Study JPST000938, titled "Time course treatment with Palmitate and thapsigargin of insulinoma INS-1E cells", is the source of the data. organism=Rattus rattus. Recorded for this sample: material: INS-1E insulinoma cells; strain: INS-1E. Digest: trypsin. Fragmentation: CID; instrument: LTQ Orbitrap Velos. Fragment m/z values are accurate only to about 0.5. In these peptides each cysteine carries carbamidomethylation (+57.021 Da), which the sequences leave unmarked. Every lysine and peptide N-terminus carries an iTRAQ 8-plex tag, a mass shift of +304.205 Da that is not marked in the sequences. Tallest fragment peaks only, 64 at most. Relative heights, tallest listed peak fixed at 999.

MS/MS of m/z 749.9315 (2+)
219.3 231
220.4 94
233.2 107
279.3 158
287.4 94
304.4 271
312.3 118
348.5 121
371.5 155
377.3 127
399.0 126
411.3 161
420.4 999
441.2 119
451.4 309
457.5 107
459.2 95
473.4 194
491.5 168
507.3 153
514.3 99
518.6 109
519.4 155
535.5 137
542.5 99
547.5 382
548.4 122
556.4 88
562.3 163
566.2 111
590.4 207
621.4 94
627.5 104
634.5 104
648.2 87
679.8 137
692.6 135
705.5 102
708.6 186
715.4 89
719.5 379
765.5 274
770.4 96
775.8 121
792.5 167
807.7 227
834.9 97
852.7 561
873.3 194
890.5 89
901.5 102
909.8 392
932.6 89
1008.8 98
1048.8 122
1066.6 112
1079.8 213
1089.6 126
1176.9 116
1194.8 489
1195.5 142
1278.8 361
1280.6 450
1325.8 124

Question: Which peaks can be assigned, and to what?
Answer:
  451.4 y1 +K
  909.8 y5
  1008.8 y6 +V
  1079.8 y7 +A
  420.4 b1 +D
  491.5 b2 +A
  590.4 b3 +V
  719.5 b4 +E
  1048.8 b7 +SIE
  473.4 b2-H2O
  901.5 b6-H2O

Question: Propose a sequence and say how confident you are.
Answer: {"DAVESIEK": 0.90}